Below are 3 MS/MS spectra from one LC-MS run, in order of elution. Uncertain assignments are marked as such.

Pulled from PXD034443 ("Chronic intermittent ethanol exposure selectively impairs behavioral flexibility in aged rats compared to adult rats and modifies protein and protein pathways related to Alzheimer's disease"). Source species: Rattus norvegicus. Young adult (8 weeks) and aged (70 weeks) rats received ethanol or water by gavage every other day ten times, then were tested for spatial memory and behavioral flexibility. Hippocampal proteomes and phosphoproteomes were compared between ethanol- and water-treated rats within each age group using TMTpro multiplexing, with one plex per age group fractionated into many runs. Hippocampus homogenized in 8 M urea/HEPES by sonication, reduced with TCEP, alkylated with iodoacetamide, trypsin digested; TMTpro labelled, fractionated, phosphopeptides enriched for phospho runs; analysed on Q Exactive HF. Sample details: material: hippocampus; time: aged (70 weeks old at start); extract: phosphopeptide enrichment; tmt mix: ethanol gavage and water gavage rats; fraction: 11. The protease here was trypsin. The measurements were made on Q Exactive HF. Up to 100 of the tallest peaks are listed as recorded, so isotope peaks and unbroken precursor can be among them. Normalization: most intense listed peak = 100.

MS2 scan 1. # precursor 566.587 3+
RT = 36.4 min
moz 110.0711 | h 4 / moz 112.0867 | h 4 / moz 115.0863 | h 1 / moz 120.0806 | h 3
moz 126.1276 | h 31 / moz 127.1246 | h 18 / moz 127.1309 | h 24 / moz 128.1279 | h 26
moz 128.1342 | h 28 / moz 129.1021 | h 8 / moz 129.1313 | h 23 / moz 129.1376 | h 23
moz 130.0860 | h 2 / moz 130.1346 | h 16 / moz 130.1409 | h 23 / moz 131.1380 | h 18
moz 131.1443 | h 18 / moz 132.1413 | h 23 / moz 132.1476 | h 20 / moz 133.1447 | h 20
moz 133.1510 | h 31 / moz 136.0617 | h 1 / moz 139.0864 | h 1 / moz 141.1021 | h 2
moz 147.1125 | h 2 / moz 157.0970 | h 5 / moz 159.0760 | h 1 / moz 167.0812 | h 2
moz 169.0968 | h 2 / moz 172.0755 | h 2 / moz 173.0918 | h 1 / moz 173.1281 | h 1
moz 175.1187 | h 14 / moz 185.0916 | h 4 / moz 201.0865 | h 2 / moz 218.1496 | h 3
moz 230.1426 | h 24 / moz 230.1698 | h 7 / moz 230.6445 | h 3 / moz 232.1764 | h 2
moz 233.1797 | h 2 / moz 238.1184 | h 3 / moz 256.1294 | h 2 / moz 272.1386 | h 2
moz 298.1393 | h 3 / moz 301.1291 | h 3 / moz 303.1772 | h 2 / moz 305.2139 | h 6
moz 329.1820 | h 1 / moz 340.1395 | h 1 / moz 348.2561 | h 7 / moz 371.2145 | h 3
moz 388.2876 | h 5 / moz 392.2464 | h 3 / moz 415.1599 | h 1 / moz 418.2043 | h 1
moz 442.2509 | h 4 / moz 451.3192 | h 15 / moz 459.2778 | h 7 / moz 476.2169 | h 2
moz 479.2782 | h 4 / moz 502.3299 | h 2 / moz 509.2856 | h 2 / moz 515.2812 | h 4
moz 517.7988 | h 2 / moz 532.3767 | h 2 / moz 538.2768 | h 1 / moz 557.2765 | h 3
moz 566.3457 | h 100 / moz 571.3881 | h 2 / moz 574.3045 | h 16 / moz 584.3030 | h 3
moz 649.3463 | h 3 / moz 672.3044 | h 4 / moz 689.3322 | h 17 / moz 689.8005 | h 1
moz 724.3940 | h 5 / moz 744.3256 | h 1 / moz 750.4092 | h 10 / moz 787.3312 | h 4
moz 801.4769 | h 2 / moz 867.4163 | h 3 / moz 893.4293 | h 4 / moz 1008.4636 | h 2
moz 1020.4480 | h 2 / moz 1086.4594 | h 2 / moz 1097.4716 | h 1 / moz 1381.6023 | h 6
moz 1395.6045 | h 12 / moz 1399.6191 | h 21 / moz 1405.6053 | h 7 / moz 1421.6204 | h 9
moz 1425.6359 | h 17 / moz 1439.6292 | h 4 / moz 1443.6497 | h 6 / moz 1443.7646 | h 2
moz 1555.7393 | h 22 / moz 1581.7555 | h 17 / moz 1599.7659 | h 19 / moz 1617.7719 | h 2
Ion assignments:
175.1187 → y1+
459.2778 → y4+
230.1426 → y4++
574.3045 → y5+
689.3322 → y6+
476.2169 → y8++
392.2464 → b1+
479.2782 → b2+
371.2145 → y3-NH3+
442.2509 → y4-NH3+
557.2765 → y5-NH3+
672.3044 → y6-NH3+
787.3312 → y7-NH3+
1020.4480 → y9-H3PO4+
649.3463 → b4-H3PO4+
112.0867 → Imm-R-NH3
120.0806 → Imm-F
305.2139 → cleaved tag
126.1276 → reporter ion
127.1246 → reporter ion
127.1309 → reporter ion
128.1279 → reporter ion
128.1342 → reporter ion
129.1313 → reporter ion
129.1376 → reporter ion
130.1346 → reporter ion
130.1409 → reporter ion
131.1380 → reporter ion
131.1443 → reporter ion
132.1413 → reporter ion
132.1476 → reporter ion
133.1447 → reporter ion
133.1510 → reporter ion
230.6445 → y4++ M+1
Candidate: [+304.2071]-SSTS[+79.9663]FDDDAGRR - low, 60% / [+304.2071]-SST[+79.9663]SFDDDAGRR - very low, 35%
Neutral mass: 1696.739 Da

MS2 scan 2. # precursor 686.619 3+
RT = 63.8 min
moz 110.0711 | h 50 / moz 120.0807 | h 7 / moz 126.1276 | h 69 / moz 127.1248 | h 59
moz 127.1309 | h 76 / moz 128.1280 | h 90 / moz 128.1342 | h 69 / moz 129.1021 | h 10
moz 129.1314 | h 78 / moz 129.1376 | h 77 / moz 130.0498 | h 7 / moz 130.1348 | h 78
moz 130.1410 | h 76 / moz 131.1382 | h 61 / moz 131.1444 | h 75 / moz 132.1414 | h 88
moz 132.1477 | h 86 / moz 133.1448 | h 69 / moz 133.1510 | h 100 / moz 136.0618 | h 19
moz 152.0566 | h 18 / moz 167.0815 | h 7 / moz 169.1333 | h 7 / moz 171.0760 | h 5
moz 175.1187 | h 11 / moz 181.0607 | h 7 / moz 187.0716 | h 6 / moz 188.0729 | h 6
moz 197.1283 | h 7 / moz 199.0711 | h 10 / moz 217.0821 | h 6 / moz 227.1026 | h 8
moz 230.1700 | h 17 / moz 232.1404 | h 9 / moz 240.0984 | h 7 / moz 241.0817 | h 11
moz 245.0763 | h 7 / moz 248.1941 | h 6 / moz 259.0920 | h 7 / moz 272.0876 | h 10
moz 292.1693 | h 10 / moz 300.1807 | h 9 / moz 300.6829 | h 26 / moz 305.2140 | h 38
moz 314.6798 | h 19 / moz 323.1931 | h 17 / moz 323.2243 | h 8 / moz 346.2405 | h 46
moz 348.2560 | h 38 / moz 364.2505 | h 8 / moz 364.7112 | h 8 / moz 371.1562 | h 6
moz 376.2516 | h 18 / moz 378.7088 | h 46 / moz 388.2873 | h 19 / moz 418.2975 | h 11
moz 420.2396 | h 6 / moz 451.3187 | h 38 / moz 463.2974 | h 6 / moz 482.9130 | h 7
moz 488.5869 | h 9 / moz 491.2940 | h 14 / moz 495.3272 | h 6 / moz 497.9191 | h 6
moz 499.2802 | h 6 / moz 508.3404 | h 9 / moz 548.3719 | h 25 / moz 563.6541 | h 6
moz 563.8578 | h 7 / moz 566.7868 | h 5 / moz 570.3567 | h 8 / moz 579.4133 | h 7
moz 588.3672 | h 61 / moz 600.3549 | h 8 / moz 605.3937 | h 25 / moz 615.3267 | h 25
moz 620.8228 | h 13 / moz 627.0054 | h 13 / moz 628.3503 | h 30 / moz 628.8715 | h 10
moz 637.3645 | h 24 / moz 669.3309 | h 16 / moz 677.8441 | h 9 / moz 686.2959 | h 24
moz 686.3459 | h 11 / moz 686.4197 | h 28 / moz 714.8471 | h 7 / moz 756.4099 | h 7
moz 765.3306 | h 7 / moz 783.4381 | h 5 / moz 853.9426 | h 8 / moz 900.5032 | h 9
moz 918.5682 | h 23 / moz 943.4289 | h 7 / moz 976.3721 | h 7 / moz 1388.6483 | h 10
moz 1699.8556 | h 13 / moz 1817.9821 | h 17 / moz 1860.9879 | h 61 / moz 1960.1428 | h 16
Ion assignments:
491.2940 → b1+
628.3503 → b2+
314.6798 → b2++
756.4099 → b3+
378.7088 → b3++
499.2802 → b5++
620.8228 → b7++
677.8441 → b8++
669.3309 → b8-NH3++
463.2974 → a1+
600.3549 → a2+
110.0711 → Imm-H
305.2140 → cleaved tag
126.1276 → reporter ion
127.1248 → reporter ion
127.1309 → reporter ion
128.1280 → reporter ion
128.1342 → reporter ion
129.1314 → reporter ion
129.1376 → reporter ion
130.1348 → reporter ion
130.1410 → reporter ion
131.1382 → reporter ion
131.1444 → reporter ion
132.1414 → reporter ion
132.1477 → reporter ion
133.1448 → reporter ion
133.1510 → reporter ion
Candidate: [+304.2071]-WHQLQNENHVS[+79.9663]S[+79.9663]D - fairly high, 95%
Neutral mass: 2056.835 Da
Stretches of unproven order: L4-Q5, N6-E7, H9-D13

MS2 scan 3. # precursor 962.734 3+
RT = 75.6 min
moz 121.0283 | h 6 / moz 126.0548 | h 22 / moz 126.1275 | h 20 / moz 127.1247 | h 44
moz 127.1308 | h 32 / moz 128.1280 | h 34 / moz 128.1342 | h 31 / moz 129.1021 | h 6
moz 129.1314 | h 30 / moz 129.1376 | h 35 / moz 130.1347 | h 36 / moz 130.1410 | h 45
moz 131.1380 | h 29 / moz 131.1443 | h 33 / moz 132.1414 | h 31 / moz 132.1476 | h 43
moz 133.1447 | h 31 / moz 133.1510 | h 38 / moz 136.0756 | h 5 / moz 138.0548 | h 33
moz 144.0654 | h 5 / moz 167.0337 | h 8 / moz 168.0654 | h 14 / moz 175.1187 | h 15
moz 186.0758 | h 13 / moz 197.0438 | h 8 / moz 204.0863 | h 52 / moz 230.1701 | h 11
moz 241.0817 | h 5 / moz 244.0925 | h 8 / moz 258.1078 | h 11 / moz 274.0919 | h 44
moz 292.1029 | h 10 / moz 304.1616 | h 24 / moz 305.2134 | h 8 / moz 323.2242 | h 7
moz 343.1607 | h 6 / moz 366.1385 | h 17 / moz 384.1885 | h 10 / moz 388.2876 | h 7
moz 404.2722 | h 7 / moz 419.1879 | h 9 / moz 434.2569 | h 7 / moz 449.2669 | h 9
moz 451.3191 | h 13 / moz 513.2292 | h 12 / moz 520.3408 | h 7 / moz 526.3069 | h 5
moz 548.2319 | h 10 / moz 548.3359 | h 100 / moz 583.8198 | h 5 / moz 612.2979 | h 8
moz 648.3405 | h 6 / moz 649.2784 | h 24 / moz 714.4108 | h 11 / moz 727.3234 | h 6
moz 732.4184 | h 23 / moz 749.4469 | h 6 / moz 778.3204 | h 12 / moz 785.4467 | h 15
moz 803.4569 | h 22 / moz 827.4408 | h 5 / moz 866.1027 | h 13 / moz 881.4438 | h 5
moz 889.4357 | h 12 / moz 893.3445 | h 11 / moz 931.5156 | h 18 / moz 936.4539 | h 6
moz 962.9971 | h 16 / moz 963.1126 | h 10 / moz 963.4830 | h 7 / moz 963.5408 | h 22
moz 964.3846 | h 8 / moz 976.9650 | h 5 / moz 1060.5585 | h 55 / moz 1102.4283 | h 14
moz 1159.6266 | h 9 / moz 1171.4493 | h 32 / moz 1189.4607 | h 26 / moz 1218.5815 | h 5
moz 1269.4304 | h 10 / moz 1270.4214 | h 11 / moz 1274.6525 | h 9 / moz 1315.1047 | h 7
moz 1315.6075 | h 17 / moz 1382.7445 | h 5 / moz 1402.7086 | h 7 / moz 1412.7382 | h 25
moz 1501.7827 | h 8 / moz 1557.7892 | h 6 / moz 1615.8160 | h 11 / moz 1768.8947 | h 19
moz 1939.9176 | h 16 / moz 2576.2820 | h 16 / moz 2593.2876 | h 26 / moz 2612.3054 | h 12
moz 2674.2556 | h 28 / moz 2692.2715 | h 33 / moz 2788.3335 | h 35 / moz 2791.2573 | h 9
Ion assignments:
175.1187 → y1+
304.1616 → y2+
419.1879 → y3+
548.2319 → y4+
649.2784 → y5+
778.3204 → y6+
893.3445 → y7+
964.3846 → y8+
449.2669 → b2+
548.3359 → b3+
732.4184 → b5+
803.4569 → b6+
931.5156 → b7+
1060.5585 → b8+
1159.6266 → b9+
1274.6525 → b10+
1402.7086 → b11+
1501.7827 → b12+
714.4108 → b5-H2O+
785.4467 → b6-H2O+
520.3408 → a3+
343.1607 → internal-VDQ
384.1885 → internal-PSAQ
513.2292 → internal-PSAQE
612.2979 → internal-PSAQEV
305.2134 → cleaved tag
126.1275 → reporter ion
127.1247 → reporter ion
127.1308 → reporter ion
128.1280 → reporter ion
128.1342 → reporter ion
129.1314 → reporter ion
129.1376 → reporter ion
130.1347 → reporter ion
130.1410 → reporter ion
131.1380 → reporter ion
131.1443 → reporter ion
132.1414 → reporter ion
132.1476 → reporter ion
133.1447 → reporter ion
133.1510 → reporter ion
Candidate: [+304.2071]-GSVPSAQEVDQVSS[+79.9663]S[+79.9663]ADETEDER - low, 45% / [+304.2071]-GSVPSAQEVDQVS[+79.9663]SS[+79.9663]ADETEDER - very low, 30% / [+304.2071]-GSVPSAQEVDQVS[+79.9663]S[+79.9663]SADETEDER - very low, 20%
Neutral mass: 2885.180 Da